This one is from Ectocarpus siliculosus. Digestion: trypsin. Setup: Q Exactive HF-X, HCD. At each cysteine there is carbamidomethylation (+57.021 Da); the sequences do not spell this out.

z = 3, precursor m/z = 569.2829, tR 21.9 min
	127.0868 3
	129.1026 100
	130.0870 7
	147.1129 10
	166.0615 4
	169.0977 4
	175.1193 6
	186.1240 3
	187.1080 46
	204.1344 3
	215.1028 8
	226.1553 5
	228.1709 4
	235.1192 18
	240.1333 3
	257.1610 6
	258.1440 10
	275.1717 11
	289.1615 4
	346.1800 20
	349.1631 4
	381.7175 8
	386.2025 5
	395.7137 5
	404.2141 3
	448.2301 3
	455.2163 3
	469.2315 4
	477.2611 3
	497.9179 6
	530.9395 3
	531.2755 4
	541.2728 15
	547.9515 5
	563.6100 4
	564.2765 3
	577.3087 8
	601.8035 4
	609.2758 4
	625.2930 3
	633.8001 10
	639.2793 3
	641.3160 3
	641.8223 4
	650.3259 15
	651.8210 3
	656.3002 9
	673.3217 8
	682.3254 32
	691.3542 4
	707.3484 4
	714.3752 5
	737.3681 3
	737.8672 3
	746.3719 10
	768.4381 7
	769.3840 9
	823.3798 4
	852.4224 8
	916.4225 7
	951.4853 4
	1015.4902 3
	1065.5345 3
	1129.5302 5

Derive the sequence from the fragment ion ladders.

The precursor ion at m/z 569.2829 carries charge 3+, so its neutral mass is 1704.827 Da.

Beginning at water plus a proton (19.018), read the y ions from the C-terminus:
y1 147.1129: +128.0951 = K
y2 275.1717: +128.0588 = Q
y3 404.2141: +129.0424 = E
y4 541.2728: +137.0587 = H
y5 656.3002: +115.0274 = D
y6 769.3840: +113.0838 = L/I
y7 916.4225: +147.0385 = M(+15.99)
y8 1015.4902: +99.0677 = V
y9 1129.5302: +114.0400 = N
From the end of the y ladder to the whole peptide (MH+): 576.30 = residues left unassigned

Beginning at a proton (1.007), read the b ions from the N-terminus:
b2 215.1028: +214.0955 = maybe D + V; order not shown
b 577.3087: +362.2059 = residues left unassigned
b 691.3542: +114.0455 = N

Partial sequence: (214.0955 Da)(362.2059 Da)NVM[Oxidation]LDHEQK. L stands for leucine or isoleucine, which have the same mass.

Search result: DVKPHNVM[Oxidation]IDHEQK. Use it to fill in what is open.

The gap of 214.0955 is DV, calculated 214.095.
The gap of 362.2059 is KPH, calculated 362.207.
The whole peptide comes to 1704.825 Da, against 1704.827 measured.

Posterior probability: 0.99
Fragment assignments:
m/z 129.1026: y1-H2O
m/z 130.0870: y1-NH3
m/z 147.1129: y1
m/z 187.1080: a2
m/z 215.1028: b2
m/z 226.1553: internal KP
m/z 228.1709: internal VK
m/z 235.1192: internal PH
m/z 257.1610: y2-H2O
m/z 258.1440: y2-NH3
m/z 275.1717: y2
m/z 289.1615: b5 2+
m/z 346.1800: b6 2+
m/z 349.1631: internal PHN
m/z 386.2025: y3-H2O
m/z 395.7137: b7 2+
m/z 404.2141: y3
m/z 448.2301: internal PHNV
m/z 455.2163: y11 3+
m/z 469.2315: b8 2+
m/z 497.9179: y12 3+
m/z 530.9395: y13 3+
m/z 531.2755: y13 3+ M+1
m/z 541.2728: y4
m/z 547.9515: parent-CH4SO 3+
m/z 563.6100: parent-NH3 3+
m/z 577.3087: b5
m/z 601.8035: y10-CH4SO 2+
m/z 633.8001: y10 2+
m/z 639.2793: y5-NH3
m/z 650.3259: y11-CH4SO 2+
m/z 651.8210: b11 2+
m/z 656.3002: y5
m/z 673.3217: y11-H2O 2+
m/z 682.3254: y11 2+
m/z 691.3542: b6
m/z 714.3752: y12-CH4SO 2+
m/z 737.3681: y12-H2O 2+
m/z 737.8672: y12-H2O 2+ M+1
m/z 746.3719: y12 2+
m/z 769.3840: y6
m/z 852.4224: y7-CH4SO
m/z 916.4225: y7
m/z 951.4853: y8-CH4SO
m/z 1015.4902: y8
m/z 1065.5345: y9-CH4SO
m/z 1129.5302: y9